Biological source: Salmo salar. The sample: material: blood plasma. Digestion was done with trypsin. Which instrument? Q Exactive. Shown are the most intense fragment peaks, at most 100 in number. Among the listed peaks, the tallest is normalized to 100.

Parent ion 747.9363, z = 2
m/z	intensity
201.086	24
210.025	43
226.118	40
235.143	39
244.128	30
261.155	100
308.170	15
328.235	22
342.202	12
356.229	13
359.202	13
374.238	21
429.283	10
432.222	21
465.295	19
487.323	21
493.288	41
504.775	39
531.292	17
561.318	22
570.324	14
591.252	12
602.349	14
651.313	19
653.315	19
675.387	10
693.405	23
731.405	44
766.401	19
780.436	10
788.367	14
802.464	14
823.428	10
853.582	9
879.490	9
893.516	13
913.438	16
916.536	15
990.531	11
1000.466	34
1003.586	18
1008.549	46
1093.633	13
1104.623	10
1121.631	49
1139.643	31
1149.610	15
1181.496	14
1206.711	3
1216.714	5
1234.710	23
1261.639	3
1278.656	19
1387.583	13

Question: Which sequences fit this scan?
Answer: GKGIHSISIDLINK
Confidence: 99%
Close rivals: none found

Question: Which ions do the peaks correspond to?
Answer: b3-17 (226.118) | y2-17 (244.128) | y2 (261.155) | int GIH (308.170) | a4 (328.235) | int IDL (342.202) | b4 (356.229) | y3 (374.238) | a5 (465.295) | y4 (487.323) | b5 (493.288) | b10^2 (504.775) | b11^2 (561.318) | y10^2 (570.324) | y5 (602.349) | b7-18 (675.387) | b7 (693.405) | b8 (780.436) | y7 (802.464) | b9 (893.516) | b10-18 (990.531) | b10 (1008.549) | a11 (1093.633) | b11 (1121.631) | y10 (1139.643) | a12 (1206.711) | b12-18 (1216.714) | b12 (1234.710)

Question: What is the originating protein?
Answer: Apolipoprotein B-100 (LOC123723740, A0A1S3M8S7), residues 1063 to 1076; it is shared, with other genes numbering 1.